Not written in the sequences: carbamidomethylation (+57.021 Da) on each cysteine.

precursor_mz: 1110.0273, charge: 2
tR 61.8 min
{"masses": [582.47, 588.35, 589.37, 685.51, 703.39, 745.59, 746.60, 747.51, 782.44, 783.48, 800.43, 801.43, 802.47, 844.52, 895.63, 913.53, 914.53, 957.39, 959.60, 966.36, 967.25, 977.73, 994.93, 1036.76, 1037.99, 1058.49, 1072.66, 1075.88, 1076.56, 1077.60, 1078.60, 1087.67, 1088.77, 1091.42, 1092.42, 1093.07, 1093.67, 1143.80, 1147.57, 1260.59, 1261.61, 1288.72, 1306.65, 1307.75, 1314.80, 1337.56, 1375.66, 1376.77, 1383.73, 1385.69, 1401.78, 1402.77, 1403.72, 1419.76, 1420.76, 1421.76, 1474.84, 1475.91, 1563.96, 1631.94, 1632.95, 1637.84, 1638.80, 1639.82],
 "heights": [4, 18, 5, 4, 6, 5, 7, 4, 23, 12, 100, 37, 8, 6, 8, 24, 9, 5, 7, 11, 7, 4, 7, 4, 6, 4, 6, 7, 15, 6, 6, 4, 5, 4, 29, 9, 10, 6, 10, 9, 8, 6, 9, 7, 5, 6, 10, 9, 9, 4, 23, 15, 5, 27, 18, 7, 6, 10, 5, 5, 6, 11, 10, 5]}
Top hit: GSSGPPVYVDLAYIPN(deam)HCSGK - 98%
Modified residues: deamidation on N16
Formula: C98H147N25O32S
Calculated mass: 2218.0365 Da
Mass error: +1.6 ppm
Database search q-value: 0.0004
Protein match: Microtubule-associated protein 1A (Map1a, Q9QYR6)
Position in protein: 2658-2678
Protein's organism: Mus musculus
Observed mass: 2218.040 Da
Annotated peaks: 800.43 [y7]; 801.43 [y7 13C]; 1419.76 [b14]; 913.53 [y8]; 1401.78 [b14-H2O]; 782.44 [y7-H2O]; 588.35 [y5]; 1420.76 [b14 13C]; 1402.77 [b14-H2O 13C]; 1076.56 [y9]; 783.48 [y7-H2O 13C]; 1637.84 [y14]; 966.36 [y17++]; 1375.66 [y12]; 1638.80 [y14 13C]; 1147.57 [y10]; 1306.65 [b13]; 1260.59 [y11]; 1376.77 [y12 13C]; 914.53 [y8 13C]; 1261.61 [y11 13C]; 959.60 [b10]; 1307.75 [b13 13C]; 703.39 [y6]; 1077.60 [y9 13C]; 1632.95 [b16 13C]; 1288.72 [b13-H2O]; 1072.66 [b11]; 844.52 [b9]; 1474.84 [y13]; 1631.94 [b16]; 589.37 [y5 13C]; 1058.49 [y9-H2O]; 582.47 [b7]

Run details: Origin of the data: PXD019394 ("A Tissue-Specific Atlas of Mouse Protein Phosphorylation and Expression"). The origin of the sample is Mus musculus. Conditions of this sample: run type: fraction series; material: brain; extract: whole proteome, in-gel tryptic digest; fraction: 10. The protein sample was treated with trypsin for digestion. Instrument: LTQ Orbitrap; fragmentation: CID. Fragment tolerance: 0.5 m/z.